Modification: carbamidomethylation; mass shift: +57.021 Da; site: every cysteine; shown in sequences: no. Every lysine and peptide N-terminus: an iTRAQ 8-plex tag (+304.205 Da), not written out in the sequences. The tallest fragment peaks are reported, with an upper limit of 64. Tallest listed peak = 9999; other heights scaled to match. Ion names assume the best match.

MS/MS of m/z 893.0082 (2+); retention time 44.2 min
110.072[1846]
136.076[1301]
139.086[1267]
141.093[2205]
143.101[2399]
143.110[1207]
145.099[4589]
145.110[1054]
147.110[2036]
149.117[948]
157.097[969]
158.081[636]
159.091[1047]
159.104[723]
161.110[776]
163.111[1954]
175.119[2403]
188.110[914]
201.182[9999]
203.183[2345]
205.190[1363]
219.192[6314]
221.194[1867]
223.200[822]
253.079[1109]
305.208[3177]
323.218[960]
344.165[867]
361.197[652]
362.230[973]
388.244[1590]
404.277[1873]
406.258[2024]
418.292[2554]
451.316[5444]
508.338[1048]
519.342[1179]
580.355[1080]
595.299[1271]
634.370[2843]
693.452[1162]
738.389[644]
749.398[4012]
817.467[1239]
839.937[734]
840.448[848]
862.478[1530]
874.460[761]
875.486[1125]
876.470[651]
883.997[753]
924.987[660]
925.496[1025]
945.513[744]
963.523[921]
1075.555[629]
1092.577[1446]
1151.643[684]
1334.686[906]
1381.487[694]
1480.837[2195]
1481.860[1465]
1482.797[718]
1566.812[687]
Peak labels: 451.316 y1 +K; 580.355 y2 +E; 693.452 y3 +L; 1151.643 y7; 406.258 b1 +T; 519.342 b2 +L; 634.370 b3 +D; 749.398 b4 +D; 862.478 b5 +L; 963.523 b6 +T; 1092.577 b7 +E; 1334.686 b9 +LE; 945.513 b6-H2O; 883.997 prec-H2O(2+)
Peptide: TLDDLTELEK (very high)
Modified residues: only the fixed ones | Monoisotopic mass: 1784.0029 Da | Matched intensity: 23% | Observed mass: 1784.002 Da

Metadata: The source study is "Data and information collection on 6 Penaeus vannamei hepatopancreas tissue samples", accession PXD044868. The sample originates from Penaeus vannamei. Conditions of this sample: material: hepatopancreas; treatment: white spot syndrome virus infection; time: 12 h post infection. The proteins underwent trypsin digestion. For these measurements the instrument was Q Exactive HF.